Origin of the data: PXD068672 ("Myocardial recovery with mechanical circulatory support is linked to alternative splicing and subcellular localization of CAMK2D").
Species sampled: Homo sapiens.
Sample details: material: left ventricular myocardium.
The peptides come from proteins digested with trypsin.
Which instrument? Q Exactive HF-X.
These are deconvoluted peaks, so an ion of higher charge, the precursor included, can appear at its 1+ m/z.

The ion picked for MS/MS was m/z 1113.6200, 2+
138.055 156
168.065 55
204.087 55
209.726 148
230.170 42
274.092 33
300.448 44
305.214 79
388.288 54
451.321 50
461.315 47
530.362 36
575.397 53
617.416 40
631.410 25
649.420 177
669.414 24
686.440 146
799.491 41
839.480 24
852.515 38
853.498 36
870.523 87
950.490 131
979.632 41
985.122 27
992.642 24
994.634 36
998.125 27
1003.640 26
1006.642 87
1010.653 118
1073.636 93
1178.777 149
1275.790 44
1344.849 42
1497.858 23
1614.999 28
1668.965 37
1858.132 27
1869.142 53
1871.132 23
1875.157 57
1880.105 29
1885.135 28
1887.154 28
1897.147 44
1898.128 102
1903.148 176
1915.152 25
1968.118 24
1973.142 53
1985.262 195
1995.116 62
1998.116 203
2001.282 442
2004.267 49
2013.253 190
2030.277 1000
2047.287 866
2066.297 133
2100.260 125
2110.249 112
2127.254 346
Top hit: [+304.2071]-RRS[+79.9663]PS[+79.9663]PK[+304.2071]PTK[+304.2071], probability 90%
Chemical formula: C73[13C]21H165N21[15N]6O29P2
Cleavages seen: 5 of 9
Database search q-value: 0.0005
From protein: RNA-binding protein with serine-rich domain 1 (RNPS1, Q15287)
Location: 153-162
Measured neutral mass: 2225.225 Da
Assignments: 649.420 y3, 1178.777 y5, 686.440 b3-H3PO4, 950.490 b5-H3PO4, 305.214 tag ion, 451.321 y1, 461.315 b1, 1344.849 y7-H3PO4, 617.416 b2, 631.410 y3-H2O, 839.480 b9-H3PO4++